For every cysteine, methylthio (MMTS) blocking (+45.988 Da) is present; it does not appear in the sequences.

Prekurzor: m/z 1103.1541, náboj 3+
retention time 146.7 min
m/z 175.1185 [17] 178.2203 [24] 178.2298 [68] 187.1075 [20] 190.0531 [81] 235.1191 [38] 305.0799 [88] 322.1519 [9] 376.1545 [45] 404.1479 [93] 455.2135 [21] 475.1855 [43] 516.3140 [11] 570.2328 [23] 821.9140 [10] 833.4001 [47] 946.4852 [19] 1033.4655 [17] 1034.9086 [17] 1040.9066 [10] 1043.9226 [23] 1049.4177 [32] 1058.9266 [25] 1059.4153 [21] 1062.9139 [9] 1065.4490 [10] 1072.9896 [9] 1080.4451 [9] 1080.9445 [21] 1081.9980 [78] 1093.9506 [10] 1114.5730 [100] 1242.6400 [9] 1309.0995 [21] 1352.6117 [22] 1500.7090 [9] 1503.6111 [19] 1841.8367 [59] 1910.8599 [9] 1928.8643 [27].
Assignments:
175.12	y1
190.05	b1
235.12	PH internal
305.08	b2
322.15	PHS internal
376.15	a3
404.15	b3
455.21	PELD internal
475.19	b4
516.31	y4
833.40	y7
946.49	y8
1033.47	y18^2
1072.99	y19-H2O^2
1082.00	y19^2
1114.57	y10
1242.64	y11
1309.10	y23^2
1352.61	y24^2
1500.71	y13
1841.84	y16
1910.86	y17-H2O
1928.86	y17
Sequences that fit:
1. [+42.0106]-M[+15.9949]DVAESPELDPHSPEDEEQPALSDDDILR (confidence 0.99)
Calculated mass: 3306.4358 Da
Precursor error: +1.4 ppm
Bond coverage: 17 of 28
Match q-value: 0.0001
Taxon: Mus musculus
Order not shown by the fragments: P7-D10, P14-D16, P20-A21, S23-D25, D26-L28

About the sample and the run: Biological source: Mus musculus. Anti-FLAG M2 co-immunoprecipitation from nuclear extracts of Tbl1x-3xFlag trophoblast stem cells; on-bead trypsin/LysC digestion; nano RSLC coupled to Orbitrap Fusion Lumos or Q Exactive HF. The enzyme used for digestion was trypsin. Ion dissociation was performed by HCD.